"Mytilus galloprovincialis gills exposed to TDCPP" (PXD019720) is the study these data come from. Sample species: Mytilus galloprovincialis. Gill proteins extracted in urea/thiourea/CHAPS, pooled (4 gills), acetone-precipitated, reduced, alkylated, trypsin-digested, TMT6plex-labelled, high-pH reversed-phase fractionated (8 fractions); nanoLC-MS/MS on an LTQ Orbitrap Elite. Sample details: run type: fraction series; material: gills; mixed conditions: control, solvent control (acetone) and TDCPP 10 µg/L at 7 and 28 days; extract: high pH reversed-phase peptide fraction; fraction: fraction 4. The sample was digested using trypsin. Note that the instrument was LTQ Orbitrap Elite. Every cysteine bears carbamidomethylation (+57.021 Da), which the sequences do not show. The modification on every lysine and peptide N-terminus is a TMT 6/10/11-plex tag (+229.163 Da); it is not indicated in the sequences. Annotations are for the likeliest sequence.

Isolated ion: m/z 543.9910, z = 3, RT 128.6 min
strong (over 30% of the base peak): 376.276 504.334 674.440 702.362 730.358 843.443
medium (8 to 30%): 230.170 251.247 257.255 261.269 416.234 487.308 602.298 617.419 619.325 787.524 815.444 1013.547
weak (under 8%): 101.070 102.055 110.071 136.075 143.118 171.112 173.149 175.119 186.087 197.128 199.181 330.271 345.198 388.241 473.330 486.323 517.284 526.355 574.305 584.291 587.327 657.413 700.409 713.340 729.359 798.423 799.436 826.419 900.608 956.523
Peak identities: y1 at 376.276, y2 at 504.334, y3 at 617.419, y4 at 674.440, y5 at 787.524, y6 at 900.608, b1 at 345.198, b2 at 416.234, b4 at 602.298, b5 at 730.358, b6 at 843.443, b7 at 956.523, b8 at 1013.547, y2-H2O at 486.323, y2-NH3 at 487.308, y4-NH3 at 657.413, b4-H2O at 584.291, b6-NH3 at 826.419, a2 at 388.241, a3 at 517.284, a4 at 574.305, a5 at 702.362, a6 at 815.444, LG-CO internal at 143.118, LG internal at 171.112, GQ internal at 186.087, Q immonium at 101.070, E immonium at 102.055, intact tag at 230.170
Call: DAEGQLLGLQK (confident)
Mods: only the fixed ones; Formula: C66[13C]8H126N16[15N]2O22; Calculated monoisotopic mass: 1628.9503 Da; Error: +0.5 ppm; Share of listed intensity explained: 80%; Protein: Lamin B (MGAL_10B030651, A0A8B6EC67); Residues: 148-158; Species: Mytilus galloprovincialis